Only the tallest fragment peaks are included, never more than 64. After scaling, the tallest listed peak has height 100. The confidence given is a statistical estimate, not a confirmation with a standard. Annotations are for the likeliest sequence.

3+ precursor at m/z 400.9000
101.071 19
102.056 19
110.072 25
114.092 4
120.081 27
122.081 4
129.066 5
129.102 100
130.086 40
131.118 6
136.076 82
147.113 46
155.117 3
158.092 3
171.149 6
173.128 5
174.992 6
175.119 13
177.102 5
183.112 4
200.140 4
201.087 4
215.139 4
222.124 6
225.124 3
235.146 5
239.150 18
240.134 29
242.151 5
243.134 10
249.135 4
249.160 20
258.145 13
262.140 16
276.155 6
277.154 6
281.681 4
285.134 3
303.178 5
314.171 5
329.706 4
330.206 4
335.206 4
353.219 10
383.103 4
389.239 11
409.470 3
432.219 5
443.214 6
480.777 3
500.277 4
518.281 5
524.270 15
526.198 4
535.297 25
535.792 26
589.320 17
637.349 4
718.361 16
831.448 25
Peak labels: 147.11 -> y1 +K | 276.16 -> y2 +E | 389.24 -> y3 +L | 518.28 -> y4 +E | 589.32 -> y5 +A | 718.36 -> y6 +E | 831.45 -> y7 +L | 242.15 -> b2 +IQ | 129.10 -> y1-H2O | 130.09 -> y1-NH3 | 258.15 -> y2-H2O | 500.28 -> y4-H2O | 535.30 -> y9-H2O++ | 535.79 -> y9-NH3++ | 225.12 -> b2-NH3 | 353.22 -> b3-NH3 | 314.17 -> int. LEA | 443.21 -> int. LEAE | 101.07 -> imm Q | 102.06 -> imm E
Suggested sequence: IQKLEAELEK
Estimated confidence: almost certain
Modifications: none | Formula: C53H93N13O18 | Mass error: +1.7 ppm | Explained intensity: 51% | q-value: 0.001 | From protein: Unconventional myosin-Vc (MYO5C, Q9NQX4) | Protein positions: 926-935 | Taxon: Homo sapiens | Stretches of unproven order: I1-Q2

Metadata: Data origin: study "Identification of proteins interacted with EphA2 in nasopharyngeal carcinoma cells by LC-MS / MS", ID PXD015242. Species of origin: Homo sapiens. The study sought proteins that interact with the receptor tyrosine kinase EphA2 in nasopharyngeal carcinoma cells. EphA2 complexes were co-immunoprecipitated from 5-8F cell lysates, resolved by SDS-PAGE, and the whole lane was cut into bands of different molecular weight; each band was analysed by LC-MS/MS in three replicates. Conditions of this sample: strain: 5-8F nasopharyngeal carcinoma cell line; material: cell lysate; health: nasopharyngeal carcinoma; extract: anti-EphA2 co-immunoprecipitate, SDS-PAGE in-gel tryptic digest. The protein sample was treated with trypsin for digestion. Note that the data were acquired on Q Exactive with HCD fragmentation.